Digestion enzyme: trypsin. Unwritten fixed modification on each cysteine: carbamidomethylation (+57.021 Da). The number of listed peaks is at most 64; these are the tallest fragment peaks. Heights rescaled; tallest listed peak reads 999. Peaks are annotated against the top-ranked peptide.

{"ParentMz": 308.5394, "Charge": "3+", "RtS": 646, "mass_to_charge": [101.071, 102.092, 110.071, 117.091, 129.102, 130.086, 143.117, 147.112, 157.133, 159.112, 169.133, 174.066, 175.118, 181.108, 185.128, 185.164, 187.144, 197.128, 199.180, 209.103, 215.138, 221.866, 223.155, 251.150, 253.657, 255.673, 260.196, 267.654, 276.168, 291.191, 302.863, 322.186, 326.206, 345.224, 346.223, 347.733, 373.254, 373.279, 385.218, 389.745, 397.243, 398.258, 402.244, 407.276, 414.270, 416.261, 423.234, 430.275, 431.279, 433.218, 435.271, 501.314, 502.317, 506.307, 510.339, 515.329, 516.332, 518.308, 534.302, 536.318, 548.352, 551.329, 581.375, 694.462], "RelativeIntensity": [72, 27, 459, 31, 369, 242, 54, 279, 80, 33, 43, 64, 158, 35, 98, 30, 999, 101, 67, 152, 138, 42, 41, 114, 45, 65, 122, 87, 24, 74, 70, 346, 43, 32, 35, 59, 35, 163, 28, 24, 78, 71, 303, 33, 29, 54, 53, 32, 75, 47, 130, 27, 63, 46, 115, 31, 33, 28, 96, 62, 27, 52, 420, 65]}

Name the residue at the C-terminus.
That is lysine (K).

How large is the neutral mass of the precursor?
The calculation (m/z − 1.00728) × 3 returns 922.596 Da.

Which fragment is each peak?
110.071 imm(H), 129.102 y1-H2O, 130.086 y1-NH3, 147.112 y1, 157.133 LA-CO internal, 181.108 AH-CO internal, 185.128 LA internal, 187.144 y3^2, 197.128 TL-H2O internal, 209.103 AH internal, 215.138 TL internal, 223.155 HL-CO internal, 251.150 HL internal, 255.673 y4^2, 260.196 y2, 267.654 b5-NH3^2, 276.168 b5^2, 291.191 y5^2, 302.863 prec-NH3^3, 322.186 LAH internal, 326.206 b3-NH3, 347.733 y6^2, 373.279 y3, 389.745 y7-NH3^2, 397.243 b4-NH3, 398.258 y7^2, 414.270 b4, 423.234 TLAH internal, 435.271 LAHL internal, 510.339 y4, 534.302 b5-NH3, 551.329 b5, 581.375 y5, 694.462 y6

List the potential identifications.
KTLAHLLK (prob. 99%)

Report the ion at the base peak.
The ion observed at m/z 187.144 is y3^2. It represents the last 3 residues (LLK), charge 2+.

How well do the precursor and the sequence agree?
Since the calculated m/z is 308.5394, the error works out to 0.0 ppm.

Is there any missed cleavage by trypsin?
Total missed: 1 (after K1).

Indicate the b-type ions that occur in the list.
b4 and b5.